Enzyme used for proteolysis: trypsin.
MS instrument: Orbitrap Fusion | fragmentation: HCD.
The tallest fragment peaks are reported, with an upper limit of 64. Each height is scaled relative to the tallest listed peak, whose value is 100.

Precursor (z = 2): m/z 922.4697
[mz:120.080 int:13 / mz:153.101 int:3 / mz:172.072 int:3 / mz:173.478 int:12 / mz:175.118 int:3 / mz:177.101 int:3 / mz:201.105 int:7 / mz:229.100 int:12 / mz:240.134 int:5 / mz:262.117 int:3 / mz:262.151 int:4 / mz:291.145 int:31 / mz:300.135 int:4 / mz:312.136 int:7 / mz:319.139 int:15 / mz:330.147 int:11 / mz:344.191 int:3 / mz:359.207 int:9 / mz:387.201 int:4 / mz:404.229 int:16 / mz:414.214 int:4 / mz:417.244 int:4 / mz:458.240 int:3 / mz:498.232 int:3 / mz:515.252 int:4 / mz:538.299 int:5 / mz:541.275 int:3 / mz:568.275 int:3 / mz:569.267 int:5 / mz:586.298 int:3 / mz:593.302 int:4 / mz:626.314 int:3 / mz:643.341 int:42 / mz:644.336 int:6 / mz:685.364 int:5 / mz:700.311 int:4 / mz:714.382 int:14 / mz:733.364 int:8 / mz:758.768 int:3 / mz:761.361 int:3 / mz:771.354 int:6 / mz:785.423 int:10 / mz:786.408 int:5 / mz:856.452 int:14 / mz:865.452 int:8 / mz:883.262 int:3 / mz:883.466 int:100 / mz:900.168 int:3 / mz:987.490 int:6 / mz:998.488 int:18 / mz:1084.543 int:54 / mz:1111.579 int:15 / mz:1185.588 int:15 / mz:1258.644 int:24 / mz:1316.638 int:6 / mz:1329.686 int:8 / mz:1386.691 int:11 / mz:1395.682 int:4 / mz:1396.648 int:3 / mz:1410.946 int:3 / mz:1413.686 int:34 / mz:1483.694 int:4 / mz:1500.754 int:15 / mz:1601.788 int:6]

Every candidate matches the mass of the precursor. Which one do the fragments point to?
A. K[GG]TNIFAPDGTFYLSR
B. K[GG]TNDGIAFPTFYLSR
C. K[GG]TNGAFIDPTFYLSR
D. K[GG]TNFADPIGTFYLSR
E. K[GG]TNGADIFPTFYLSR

The answer is C.

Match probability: 99%
Ion assignments: 175.12 [y1], 262.15 [y2], 538.30 [y4], 685.36 [y5], 786.41 [y6], 883.47 [y7], 998.49 [y8], 1111.58 [y9], 1258.64 [y10], 1329.69 [y11], 1386.69 [y12], 1500.75 [y13], 1601.79 [y14], 344.19 [b2], 458.24 [b3], 515.25 [b4], 586.30 [b5], 733.36 [b6], 865.45 [y7-H2O], 1483.69 [y13-NH3], 498.23 [b4-NH3], 568.28 [b5-H2O], 569.27 [b5-NH3], 172.07 [internal-NG], 120.08 [imm. F]